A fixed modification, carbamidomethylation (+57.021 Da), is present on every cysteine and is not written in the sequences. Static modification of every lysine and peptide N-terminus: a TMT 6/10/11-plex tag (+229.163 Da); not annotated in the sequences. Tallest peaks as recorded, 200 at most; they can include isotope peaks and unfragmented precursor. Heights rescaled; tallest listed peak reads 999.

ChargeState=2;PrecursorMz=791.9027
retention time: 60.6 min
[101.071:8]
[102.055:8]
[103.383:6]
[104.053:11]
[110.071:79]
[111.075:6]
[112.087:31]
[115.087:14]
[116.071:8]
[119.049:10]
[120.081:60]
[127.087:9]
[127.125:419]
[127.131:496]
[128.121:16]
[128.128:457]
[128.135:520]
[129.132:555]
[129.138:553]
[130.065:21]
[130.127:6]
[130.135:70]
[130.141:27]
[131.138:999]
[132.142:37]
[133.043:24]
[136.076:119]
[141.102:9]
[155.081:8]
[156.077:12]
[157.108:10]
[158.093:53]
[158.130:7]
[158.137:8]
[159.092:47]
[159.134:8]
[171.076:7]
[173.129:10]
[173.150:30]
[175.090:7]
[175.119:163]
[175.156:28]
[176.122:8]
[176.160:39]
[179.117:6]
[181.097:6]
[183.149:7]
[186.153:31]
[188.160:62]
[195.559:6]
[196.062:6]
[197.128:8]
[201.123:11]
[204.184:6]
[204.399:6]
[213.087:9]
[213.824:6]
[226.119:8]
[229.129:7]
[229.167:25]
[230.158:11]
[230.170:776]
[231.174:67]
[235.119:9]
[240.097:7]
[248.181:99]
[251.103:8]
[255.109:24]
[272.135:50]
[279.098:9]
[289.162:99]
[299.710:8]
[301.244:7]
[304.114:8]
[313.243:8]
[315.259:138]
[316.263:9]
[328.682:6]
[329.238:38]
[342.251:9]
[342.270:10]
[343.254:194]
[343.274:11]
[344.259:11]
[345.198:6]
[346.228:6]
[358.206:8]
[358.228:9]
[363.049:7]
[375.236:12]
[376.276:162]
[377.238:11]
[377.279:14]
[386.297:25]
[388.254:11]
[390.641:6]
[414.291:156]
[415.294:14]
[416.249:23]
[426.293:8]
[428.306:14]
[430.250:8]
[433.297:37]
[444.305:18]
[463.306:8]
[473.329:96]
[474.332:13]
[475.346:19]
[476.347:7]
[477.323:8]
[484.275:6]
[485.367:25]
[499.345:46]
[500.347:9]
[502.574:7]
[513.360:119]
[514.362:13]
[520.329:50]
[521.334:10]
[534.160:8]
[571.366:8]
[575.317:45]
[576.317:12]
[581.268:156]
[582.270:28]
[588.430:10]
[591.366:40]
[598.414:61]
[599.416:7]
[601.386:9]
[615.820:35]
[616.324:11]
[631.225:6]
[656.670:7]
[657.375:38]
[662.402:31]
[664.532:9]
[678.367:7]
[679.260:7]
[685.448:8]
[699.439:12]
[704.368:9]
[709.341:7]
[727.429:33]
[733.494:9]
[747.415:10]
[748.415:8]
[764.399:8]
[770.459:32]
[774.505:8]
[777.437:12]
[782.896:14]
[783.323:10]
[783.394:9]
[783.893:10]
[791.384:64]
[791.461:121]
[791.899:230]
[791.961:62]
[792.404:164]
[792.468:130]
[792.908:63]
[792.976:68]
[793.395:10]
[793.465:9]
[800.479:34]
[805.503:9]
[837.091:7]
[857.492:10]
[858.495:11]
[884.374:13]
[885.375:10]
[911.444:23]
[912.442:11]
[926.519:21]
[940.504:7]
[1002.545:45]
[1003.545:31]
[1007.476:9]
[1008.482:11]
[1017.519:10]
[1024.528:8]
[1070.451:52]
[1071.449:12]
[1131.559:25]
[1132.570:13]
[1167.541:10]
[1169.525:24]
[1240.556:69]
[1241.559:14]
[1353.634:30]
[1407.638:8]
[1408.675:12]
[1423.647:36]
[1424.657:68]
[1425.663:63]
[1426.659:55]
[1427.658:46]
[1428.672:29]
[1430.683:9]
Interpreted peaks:
| m/z | ion |
|---|---|
| 102.055 | imm(E) |
| 112.087 | imm(R-17) |
| 127.125 | tag reporter |
| 127.131 | tag reporter |
| 128.128 | tag reporter |
| 128.135 | tag reporter |
| 129.132 | tag reporter |
| 129.138 | tag reporter |
| 130.127 | tag reporter |
| 130.135 | tag reporter |
| 130.141 | tag reporter |
| 131.138 | tag reporter |
| 132.142 | tag reporter isotope |
| 136.076 | imm(Y) |
| 157.108 | y1-18 |
| 158.093 | y1-17 |
| 159.092 | imm(W) |
| 175.119 | y1 |
| 176.122 | y1 isotope |
| 230.170 | intact tag |
| 231.174 | intact tag isotope |
| 272.135 | y2-17 |
| 289.162 | y2 |
| 304.114 | int. TSD |
| 315.259 | a1 |
| 316.263 | a1 isotope |
| 343.254 | b1 |
| 344.259 | b1 isotope |
| 386.297 | a2 |
| 414.291 | b2 |
| 415.294 | b2 isotope |
| 485.367 | a3 |
| 513.360 | b3 |
| 514.362 | b3 isotope |
| 581.268 | y4 |
| 582.270 | y4 isotope |
| 699.439 | b4 |
| 782.896 | precursor-18^2+ |
| 783.323 | y6 |
| 783.394 | precursor-18^2+ isotope |
| 783.893 | precursor-18^2+ 2nd isotope |
| 800.479 | b5 |
| 884.374 | y7 |
| 885.375 | y7 isotope |
| 1002.545 | b7 |
| 1003.545 | b7 isotope |
| 1070.451 | y8 |
| 1071.449 | y8 isotope |
| 1169.525 | y9 |
| 1240.556 | y10 |
| 1241.559 | y10 isotope |
Best match: IAVWTSDYENR
Conf.: 0.99
Mods: only the fixed ones; Molecular formula: C68[13C]4H108N17[15N]O22; Calculated mass: 1581.7990 Da; Error: -5.2 ppm; Matched intensity: 66%; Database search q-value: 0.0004; Taxon: Oreochromis niloticus; Neutral mass: 1581.791 Da; Stretches of unproven order: S6-D7, Y8-E9

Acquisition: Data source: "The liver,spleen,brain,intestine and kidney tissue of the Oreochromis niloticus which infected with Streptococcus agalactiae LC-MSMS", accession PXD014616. Organism: Oreochromis niloticus niloticus. Conditions of this sample: fraction: 10. Digest: trypsin. Fragmentation: HCD; instrument: Q Exactive.